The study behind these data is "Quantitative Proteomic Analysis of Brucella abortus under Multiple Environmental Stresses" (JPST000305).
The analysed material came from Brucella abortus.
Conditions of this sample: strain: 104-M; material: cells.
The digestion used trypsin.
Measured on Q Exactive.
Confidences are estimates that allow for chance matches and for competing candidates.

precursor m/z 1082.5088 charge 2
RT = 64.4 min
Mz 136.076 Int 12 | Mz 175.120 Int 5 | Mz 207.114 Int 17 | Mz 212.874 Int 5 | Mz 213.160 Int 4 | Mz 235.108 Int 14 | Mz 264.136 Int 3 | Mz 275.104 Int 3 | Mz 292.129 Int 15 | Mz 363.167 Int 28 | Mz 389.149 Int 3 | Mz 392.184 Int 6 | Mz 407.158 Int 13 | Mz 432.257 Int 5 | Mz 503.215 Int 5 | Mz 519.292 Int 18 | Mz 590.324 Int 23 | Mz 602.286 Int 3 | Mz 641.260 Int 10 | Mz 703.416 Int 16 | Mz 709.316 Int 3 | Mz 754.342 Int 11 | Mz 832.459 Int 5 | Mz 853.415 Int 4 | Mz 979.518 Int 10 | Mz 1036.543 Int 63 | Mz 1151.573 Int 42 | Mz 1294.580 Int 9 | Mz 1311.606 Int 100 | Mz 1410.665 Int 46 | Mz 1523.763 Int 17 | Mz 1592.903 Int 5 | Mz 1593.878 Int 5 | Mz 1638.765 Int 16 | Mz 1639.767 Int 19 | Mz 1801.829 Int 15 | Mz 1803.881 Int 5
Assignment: AYQYDLVC[Carbamidomethyl]N[Deamidated]GFEIASGSIR
ID confidence: 99%
Lower-ranked matches: none found
Theoretical neutral mass: 2162.9943 Da; Matched intensity: 94%; Protein's organism: Brucella abortus; Residues whose order the peaks leave open: A1-Y2, G16-I18
Peak annotations: imm. Y 136.076, y1 175.120, a2 207.114, int. LV 213.160, b2 235.108, int. YQ-CO 264.136, int. YQ 292.129, b3 363.167, int. YDL 392.184, int. QYD 407.158, y4 432.257, y5 519.292, y6 590.324, b5 641.260, y7 703.416, b6 754.342, y8 832.459, b7 853.415, y9 979.518, y10 1036.543, y11 1151.573, y12-NH3 1294.580, y12 1311.606, y13 1410.665, y14 1523.763, y15 1638.765, y15 isotope 1639.767, y16 1801.829